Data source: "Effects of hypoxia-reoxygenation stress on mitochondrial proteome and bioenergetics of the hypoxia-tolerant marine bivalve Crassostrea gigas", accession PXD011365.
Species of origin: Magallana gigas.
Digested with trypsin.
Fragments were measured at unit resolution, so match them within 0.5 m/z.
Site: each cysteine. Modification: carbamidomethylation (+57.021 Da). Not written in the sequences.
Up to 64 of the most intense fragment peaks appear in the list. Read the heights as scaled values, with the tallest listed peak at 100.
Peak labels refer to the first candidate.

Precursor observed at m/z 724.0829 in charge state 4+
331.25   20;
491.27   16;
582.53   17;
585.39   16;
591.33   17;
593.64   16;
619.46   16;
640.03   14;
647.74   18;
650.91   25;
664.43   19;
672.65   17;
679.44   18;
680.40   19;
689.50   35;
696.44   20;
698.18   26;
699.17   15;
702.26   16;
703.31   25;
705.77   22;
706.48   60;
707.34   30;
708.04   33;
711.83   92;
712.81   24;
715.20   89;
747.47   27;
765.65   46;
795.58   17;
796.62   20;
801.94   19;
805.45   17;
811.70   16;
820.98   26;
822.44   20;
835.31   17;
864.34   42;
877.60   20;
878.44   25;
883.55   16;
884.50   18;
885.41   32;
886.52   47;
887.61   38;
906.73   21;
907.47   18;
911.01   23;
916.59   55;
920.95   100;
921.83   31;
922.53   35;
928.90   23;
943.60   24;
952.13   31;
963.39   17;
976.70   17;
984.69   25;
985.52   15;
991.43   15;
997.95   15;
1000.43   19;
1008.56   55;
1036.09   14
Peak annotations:
1008.56: b17(2+)
886.52: b15(2+)
689.50: b12-H2O(2+)
885.41: y16(2+)
952.13: b16(2+)
747.47: y7
878.44: y8
491.27: y5
619.46: y6
991.43: y9
Putative peptide: YEYNGPRDETGIVNYMIMQQGEASK
Reliability: 90%
Share of listed intensity explained: 17%; Bonds covered: 7 of 24; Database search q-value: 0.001; Order taken from the database: Y1-E9, T10-Y15, G21-K25